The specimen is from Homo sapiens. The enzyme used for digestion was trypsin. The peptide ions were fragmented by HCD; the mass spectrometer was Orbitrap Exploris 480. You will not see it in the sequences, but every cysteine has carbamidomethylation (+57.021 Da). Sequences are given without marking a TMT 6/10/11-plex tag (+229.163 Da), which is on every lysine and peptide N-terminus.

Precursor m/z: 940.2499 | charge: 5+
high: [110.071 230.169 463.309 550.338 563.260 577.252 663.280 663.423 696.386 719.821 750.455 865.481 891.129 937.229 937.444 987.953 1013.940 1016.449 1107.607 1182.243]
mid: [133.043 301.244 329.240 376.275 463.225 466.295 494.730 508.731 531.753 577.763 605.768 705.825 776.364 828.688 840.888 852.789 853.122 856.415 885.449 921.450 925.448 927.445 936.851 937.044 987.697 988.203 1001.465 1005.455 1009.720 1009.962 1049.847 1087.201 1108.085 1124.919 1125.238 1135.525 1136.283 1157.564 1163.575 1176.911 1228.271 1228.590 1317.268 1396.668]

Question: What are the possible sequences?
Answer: {"VHTECCHGDLLECADDRADLAKYICENQDSISSK": "99%"}

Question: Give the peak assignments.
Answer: y3 at 550.338, b9++ at 663.280, y5 at 750.455, imm H at 110.071, y19+++ at 891.129, tag ion at 230.169, y27+++ at 1182.243, y2 at 463.309, y6 at 865.481, b10++ at 719.821, y4 at 663.423, b4 at 696.386, b6 at 1016.449, y15++ at 1107.607, b7++ at 577.252, b15++ at 1013.940, y1 at 376.275, b1 at 329.240, b12++ at 840.888, b11++ at 776.364, b2 at 466.295, y18+++ iso1 at 853.122, precursor-NH3^5 at 936.851, precursor-NH3^5 iso1 at 937.044, b8++ at 605.768, b6++ at 508.731, b5 at 856.415, y24+++ at 1087.201, b19+++ at 828.688, imm C(cam) at 133.043, a1 at 301.244, y10 at 1396.668, y18+++ at 852.789